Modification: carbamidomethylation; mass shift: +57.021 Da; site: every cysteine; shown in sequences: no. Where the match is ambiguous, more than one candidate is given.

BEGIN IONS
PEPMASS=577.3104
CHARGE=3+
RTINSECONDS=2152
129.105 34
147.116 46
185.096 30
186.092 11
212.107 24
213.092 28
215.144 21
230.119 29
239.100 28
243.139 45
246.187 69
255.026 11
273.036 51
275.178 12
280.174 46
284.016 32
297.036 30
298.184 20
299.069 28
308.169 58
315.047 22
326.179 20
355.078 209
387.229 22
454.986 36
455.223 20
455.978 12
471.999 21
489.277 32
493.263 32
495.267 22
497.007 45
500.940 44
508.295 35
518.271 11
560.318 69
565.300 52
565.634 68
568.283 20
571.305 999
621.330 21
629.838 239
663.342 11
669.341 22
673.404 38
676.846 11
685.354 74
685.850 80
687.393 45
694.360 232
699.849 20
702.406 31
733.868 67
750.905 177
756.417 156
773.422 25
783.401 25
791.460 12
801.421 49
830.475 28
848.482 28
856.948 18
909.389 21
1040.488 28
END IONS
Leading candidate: no reliable match
Precursor neutral mass: 1728.909 Da

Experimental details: Biological source: Homo sapiens. Peptides were generated by digestion with trypsin. Fragmentation: HCD.